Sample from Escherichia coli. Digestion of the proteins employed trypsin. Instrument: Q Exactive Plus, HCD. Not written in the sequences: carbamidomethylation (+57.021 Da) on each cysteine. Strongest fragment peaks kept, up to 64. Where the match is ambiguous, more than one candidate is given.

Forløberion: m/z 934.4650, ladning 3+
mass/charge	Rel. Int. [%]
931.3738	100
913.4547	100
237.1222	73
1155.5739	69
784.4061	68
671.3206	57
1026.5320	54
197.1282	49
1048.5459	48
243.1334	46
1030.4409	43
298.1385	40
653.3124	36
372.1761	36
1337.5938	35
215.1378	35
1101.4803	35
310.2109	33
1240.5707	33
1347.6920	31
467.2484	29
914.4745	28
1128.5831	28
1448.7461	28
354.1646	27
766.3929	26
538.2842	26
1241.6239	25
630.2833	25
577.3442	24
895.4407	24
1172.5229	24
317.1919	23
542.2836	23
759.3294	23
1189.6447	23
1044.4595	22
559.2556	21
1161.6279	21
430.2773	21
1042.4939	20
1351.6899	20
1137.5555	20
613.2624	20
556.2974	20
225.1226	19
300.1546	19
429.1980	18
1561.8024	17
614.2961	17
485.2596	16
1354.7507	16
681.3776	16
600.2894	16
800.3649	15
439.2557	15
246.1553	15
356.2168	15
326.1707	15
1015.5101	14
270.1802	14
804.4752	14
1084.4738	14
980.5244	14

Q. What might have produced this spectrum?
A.
1) ELELADIEIEPVLPAEFNAEGDVAAF - 0.99

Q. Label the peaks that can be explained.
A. 237.1222: y2, 1337.5938: y13, 243.1334: b2, 372.1761: b3, 485.2596: b4, 556.2974: b5, 671.3206: b6, 784.4061: b7, 913.4547: b8, 1026.5320: b9, 1155.5739: b10, 1351.6899: b12, 225.1226: b2-H2O, 354.1646: b3-H2O, 467.2484: b4-H2O, 538.2842: b5-H2O, 653.3124: b6-H2O, 766.3929: b7-H2O, 895.4407: b8-H2O, 1137.5555: b10-H2O, 215.1378: a2, 197.1282: int(PV), 298.1385: int(PAE), 300.1546: int(LAD), 310.2109: int(PVL), 326.1707: int(EPV), 356.2168: int(LEL), 429.1980: int(ELAD), 439.2557: int(IEPV), 630.2833: int(PAEFNA)

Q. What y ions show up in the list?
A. y2 and y13.

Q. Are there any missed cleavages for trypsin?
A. Missed sites: 0.

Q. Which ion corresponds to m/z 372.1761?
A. The m/z 372.1761 peak is b3, meaning the first 3 residues (ELE), charge 1+.